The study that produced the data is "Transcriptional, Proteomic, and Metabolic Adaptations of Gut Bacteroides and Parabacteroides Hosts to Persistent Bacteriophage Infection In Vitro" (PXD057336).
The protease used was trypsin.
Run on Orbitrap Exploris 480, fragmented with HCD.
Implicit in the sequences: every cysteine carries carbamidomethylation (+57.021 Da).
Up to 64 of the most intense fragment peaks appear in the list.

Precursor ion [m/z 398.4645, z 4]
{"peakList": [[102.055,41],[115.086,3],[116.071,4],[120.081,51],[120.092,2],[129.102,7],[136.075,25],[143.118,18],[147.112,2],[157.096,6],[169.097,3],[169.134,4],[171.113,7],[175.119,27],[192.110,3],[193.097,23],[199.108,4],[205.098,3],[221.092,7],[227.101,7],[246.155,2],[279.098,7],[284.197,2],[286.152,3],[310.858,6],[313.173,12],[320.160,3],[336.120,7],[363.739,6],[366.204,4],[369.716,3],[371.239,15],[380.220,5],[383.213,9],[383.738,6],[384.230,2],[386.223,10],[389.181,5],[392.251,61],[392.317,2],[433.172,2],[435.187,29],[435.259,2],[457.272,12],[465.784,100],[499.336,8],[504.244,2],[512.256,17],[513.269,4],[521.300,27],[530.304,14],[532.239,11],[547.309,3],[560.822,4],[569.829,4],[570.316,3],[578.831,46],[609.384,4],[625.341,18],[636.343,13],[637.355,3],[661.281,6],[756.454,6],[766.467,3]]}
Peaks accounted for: 175.119 y1 | 499.336 y4 | 363.739 y6^2 | 392.251 y7^2 | 465.784 y8^2 | 310.858 y8^3 | 530.304 y9^2 | 578.831 y10^2 | 386.223 y10^3 | 636.343 y11^2 | 157.096 b2 | 320.160 b3 | 435.187 b4 | 532.239 b5 | 661.281 b6 | 766.467 y7-NH3 | 383.738 y7-NH3^2 | 457.272 y8-NH3^2 | 521.300 y9-H2O^2 | 569.829 y10-H2O^2 | 570.316 y10-NH3^2 | 129.102 a2 | 504.244 a5 | 193.097 int(GY-CO) | 199.108 int(PE-CO) | 205.098 int(FG) | 221.092 int(GY) | 227.101 int(PE) | 279.098 int(YD) | 336.120 int(GYD) | 433.172 int(GYDP) | 102.055 imm E | 120.081 imm F | 136.075 imm Y
Suggested sequence: VGYDPEFGARPVKR, 0.99
Modified residues: none
Formula: C72H111N21O20
Precursor error: -1.6 ppm
Cleavages seen: 9 of 13
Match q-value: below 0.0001
Observed mass: 1589.829 Da